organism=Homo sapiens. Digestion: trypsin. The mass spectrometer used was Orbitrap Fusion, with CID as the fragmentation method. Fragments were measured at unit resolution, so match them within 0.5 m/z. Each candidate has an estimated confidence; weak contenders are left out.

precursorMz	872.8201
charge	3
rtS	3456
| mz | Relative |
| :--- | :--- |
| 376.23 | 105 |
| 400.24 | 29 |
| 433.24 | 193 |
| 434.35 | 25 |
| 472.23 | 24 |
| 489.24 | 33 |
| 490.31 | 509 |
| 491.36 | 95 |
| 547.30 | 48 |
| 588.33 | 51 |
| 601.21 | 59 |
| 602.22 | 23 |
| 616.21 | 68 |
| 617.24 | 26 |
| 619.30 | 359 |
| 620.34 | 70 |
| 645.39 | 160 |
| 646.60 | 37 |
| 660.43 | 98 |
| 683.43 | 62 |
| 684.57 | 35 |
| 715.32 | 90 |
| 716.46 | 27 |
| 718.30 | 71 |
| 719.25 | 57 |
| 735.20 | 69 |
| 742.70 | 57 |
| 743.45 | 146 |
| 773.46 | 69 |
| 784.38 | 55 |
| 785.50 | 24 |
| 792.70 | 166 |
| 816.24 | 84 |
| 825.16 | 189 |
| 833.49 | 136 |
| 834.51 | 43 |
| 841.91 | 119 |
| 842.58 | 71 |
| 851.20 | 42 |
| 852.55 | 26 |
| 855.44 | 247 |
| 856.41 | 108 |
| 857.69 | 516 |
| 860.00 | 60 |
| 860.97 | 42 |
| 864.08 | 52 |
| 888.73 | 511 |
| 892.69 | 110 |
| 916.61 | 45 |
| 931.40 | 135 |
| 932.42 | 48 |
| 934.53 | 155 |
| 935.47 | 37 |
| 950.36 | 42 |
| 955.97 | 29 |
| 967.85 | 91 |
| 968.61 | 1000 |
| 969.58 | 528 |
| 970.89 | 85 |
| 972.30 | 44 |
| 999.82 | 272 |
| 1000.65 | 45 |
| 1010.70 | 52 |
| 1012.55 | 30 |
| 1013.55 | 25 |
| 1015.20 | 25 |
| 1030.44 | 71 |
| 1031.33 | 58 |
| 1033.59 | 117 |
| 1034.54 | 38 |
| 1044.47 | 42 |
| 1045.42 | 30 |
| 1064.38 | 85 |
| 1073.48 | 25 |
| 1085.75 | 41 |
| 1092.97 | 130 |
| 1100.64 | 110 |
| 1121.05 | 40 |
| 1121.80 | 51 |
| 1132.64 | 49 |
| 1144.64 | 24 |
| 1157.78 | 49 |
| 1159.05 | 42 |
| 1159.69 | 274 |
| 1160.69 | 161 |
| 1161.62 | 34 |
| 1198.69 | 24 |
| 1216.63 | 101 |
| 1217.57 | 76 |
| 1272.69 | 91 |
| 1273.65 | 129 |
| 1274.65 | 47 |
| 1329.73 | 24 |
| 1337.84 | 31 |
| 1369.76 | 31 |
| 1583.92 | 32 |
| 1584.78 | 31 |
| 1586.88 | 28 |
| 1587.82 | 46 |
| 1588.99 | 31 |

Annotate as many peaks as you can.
{"y1": 376.23, "y2": 433.24, "y3": 490.31, "y4": 619.30, "y6": 833.49, "y7": 934.53, "y8": 1033.59, "y9": 1132.64, "y14++": 825.16, "y17++": 967.85, "b4": 683.43, "b5": 784.38, "b6": 855.44, "b7": 968.61, "b11": 1337.84, "b13": 1583.92, "b13++": 792.70, "b14++": 841.91, "b15++": 892.69, "b17++": 999.82, "b18++": 1064.38, "b19++": 1092.97, "b20++": 1121.05, "b11-H2O++": 660.43, "y2 M+1": 434.35, "y3 M+1": 491.36, "y4 M+1": 620.34, "b4 M+1": 684.57, "b5 M+1": 785.50, "y6 M+1": 834.51, "b6 M+1": 856.41, "y7 M+1": 935.47, "b7 M+1": 969.58, "y8 M+1": 1034.54, "b13 M+1": 1584.78}

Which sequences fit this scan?
#1 [+229.1629]-PWGITALPSGQFVVTDVEGGK[+229.1629] | 0.99